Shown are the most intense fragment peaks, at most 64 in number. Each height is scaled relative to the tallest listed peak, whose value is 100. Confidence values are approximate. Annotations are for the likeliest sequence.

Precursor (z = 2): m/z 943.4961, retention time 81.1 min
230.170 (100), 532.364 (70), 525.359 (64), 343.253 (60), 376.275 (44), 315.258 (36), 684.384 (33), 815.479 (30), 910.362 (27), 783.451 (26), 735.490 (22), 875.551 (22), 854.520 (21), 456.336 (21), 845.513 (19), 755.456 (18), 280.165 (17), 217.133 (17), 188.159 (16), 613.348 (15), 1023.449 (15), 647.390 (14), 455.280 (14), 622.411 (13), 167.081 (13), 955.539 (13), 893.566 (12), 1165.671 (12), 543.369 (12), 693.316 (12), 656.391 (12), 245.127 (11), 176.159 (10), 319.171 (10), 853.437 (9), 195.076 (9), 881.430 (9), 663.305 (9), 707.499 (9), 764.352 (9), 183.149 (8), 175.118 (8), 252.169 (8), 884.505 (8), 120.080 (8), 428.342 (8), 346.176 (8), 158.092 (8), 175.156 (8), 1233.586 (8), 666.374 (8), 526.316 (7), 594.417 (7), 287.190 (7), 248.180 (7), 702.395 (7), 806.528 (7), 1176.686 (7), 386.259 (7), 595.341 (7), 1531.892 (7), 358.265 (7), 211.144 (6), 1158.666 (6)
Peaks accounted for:
376.275 → y1
532.364 → y3
647.390 → y4
815.479 → y6
343.253 → b1
456.336 → b2
358.265 → y1-18
884.505 → y7-98
955.539 → y8-98
1165.671 → y10-98
525.359 → b3-98
622.411 → b4-98
735.490 → b5-98
806.528 → b6-98
315.258 → a1
428.342 → a2
595.341 → a3
230.170 → whole tag
Ranking:
  [TMT6plex]-LIS[Phospho]PLAS[Phospho]PADGVK[TMT6plex]: 0.99
Mods: a TMT 6/10/11-plex tag on the N-terminus, phosphorylation on S3, phosphorylation on S7 and a TMT 6/10/11-plex tag on K13
Calculated monoisotopic mass: 1884.9769 Da
Bonds covered: 6 of 12
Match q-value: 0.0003
Organism: Homo sapiens

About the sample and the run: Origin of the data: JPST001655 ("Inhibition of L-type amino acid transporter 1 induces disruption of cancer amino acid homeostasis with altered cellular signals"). Origin (species): Homo sapiens. Sample details: material: biliary tract cancer cells; strain: KKU-100; time: 30 min; extract: Fe(III)-IMAC phosphopeptide enrichment. The peptides result from digestion with trypsin. Instrument for these spectra: Q Exactive.